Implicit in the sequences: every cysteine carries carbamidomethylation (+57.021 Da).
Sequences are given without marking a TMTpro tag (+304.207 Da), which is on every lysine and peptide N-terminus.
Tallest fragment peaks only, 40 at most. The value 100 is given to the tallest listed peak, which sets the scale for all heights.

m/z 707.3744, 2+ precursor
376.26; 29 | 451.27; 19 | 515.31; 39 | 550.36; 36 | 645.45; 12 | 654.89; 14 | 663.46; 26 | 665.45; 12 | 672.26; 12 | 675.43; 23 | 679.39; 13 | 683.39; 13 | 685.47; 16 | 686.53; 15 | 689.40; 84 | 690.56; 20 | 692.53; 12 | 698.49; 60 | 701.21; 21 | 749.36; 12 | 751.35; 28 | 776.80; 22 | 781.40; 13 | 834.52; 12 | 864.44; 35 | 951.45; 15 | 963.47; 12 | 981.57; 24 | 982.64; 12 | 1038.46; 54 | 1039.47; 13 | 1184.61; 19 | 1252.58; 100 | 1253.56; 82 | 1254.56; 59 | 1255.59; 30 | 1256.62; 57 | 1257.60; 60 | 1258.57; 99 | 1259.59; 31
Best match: ASSLGGGFGGGSR
How sure: very strong, 99%
Modifications: only the fixed ones | Calculated monoisotopic mass: 1412.7333 Da | Mass error: +0.7 ppm | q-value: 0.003 | Termini: one end was not made by the enzyme | Order taken from the database: G9-R13
Fragment assignments:
376.26; 29 b_1 or y_4 | 451.27; 19 ? | 515.31; 39 ? | 550.36; 36 b_3 | 645.45; 12 b_4-H2O | 654.89; 14 ? | 663.46; 26 b_4 | 665.45; 12 ? | 672.26; 12 ? | 675.43; 23 ? | 679.39; 13 ? | 683.39; 13 ? | 685.47; 16 ? | 686.53; 15 ? | 689.40; 84 ? | 690.56; 20 ? | 692.53; 12 a_5 | 698.49; 60 precursor-H2O^2 | 701.21; 21 ? | 749.36; 12 ? | 751.35; 28 y_9 | 776.80; 22 ? | 781.40; 13 ? | 834.52; 12 b_7 | 864.44; 35 y_10 | 951.45; 15 y_11 | 963.47; 12 b_8-H2O | 981.57; 24 b_8 | 982.64; 12 b_8 iso1 | 1038.46; 54 y_12 | 1039.47; 13 y_12 iso1 | 1184.61; 19 ? | 1252.58; 100 ? | 1253.56; 82 ? | 1254.56; 59 ? | 1255.59; 30 ? | 1256.62; 57 ? | 1257.60; 60 ? | 1258.57; 99 ? | 1259.59; 31 ?

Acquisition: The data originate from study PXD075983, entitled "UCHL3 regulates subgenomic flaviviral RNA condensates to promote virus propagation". The specimen is from Homo sapiens. Sample details: strain: HEK293; material: streptavidin pulldown of cell lysate; extract: biotinylated proteins (BASU proximity labelling, streptavidin enrichment); mixed conditions: ZIKV sfRNA-BoxB or control RNA motif, Zika virus or mock infection. Cleaved with trypsin. Instrument: Q Exactive HF (fragmentation by CID). Expect fragment mass errors of up to 0.5 m/z.